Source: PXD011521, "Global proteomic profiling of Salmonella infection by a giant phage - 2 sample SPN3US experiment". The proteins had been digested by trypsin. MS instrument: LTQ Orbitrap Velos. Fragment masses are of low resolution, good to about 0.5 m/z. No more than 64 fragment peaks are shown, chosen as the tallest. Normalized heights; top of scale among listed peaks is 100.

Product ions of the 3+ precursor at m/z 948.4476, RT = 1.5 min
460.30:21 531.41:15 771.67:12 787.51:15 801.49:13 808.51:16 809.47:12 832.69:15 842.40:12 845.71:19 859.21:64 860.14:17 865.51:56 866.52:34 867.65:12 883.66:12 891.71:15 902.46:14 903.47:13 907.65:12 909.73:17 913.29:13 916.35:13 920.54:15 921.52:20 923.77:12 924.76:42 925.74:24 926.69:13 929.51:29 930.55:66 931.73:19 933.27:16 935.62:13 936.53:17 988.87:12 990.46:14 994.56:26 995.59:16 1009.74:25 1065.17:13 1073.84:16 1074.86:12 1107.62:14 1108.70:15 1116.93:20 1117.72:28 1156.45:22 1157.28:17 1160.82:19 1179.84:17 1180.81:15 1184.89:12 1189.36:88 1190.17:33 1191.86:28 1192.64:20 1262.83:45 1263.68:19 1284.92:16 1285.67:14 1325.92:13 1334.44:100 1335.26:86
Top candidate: AAFVAAQEGNASDALFTAIEGN(deam)YADAVR
Confidence: weak
Lower-ranked matches: AAFVAAQEGNASDALFTAIEGNYADAVR as its M+1 isotope (very weak); AAFVAAQEGNASDALFTAIEGNYADAVR(cit) (very weak)
Measured neutral mass: 2842.321 Da
Assignments, assuming the first: 460.30 = y4 or b5, 531.41 = y5 or b6, 907.65 = y17(2+), 924.76 = b19(2+), 1108.70 = y10, 1117.72 = b12, 1179.84 = y11, 1180.81 = y11 13C, 1285.67 = b26(2+) or b14-H2O